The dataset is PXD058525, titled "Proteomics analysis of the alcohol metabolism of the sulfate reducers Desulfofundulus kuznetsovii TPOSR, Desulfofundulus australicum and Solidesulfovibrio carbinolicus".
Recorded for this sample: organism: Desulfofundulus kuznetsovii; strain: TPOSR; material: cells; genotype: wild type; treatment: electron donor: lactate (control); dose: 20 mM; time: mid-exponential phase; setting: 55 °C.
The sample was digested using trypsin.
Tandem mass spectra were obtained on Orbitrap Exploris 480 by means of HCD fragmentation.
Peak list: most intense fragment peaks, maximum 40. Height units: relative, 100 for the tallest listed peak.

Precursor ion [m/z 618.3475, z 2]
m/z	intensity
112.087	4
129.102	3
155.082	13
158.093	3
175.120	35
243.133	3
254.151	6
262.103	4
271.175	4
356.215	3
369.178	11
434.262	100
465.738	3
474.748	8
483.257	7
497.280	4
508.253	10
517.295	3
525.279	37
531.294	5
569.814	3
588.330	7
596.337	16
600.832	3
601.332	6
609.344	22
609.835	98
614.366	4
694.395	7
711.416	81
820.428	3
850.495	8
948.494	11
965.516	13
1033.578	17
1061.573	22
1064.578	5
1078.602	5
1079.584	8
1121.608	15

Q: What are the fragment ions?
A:
| m/z | ion |
|---|---|
| 112.09 | R-NH3 immonium |
| 155.08 | b2 |
| 158.09 | y1-NH3 |
| 175.12 | y1 |
| 254.15 | b3 |
| 271.18 | y2-NH3 |
| 356.22 | y6++ |
| 369.18 | b4 |
| 434.26 | y7++ |
| 465.74 | b9-H2O++ |
| 474.75 | b9++ |
| 483.26 | y8-NH3++ |
| 497.28 | a5 |
| 508.25 | b5-NH3 |
| 525.28 | b5 |
| 531.29 | b10++ |
| 569.81 | y10++ |
| 609.34 | prec-H2O++ |
| 609.84 | prec-NH3++ |
| 614.37 | y5 |
| 694.40 | y6-NH3 |
| 711.42 | y6 |
| 820.43 | b8 |
| 850.50 | y7-NH3 |
| 948.49 | b9 |
| 965.52 | y8-NH3 |
| 1033.58 | a10 |
| 1061.57 | b10 |
| 1064.58 | y9-NH3 |
| 1121.61 | y10-NH3 |

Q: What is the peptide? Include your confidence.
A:
1. PGVDRPPTQLR	0.99

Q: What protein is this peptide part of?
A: 2-oxoglutarate ferredoxin oxidoreductase subunit alpha (SAMN02745218_01538, A0A1M4Z8L5, Desulfofundulus australicus), residues 211 to 221 (shared; other genes: 2).

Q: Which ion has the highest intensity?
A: The annotation at m/z 434.262 is y7++, which stands for the last 7 residues (RPPTQLR), charge 2+.

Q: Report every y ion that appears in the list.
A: y1, y5, y6, y7 and y10.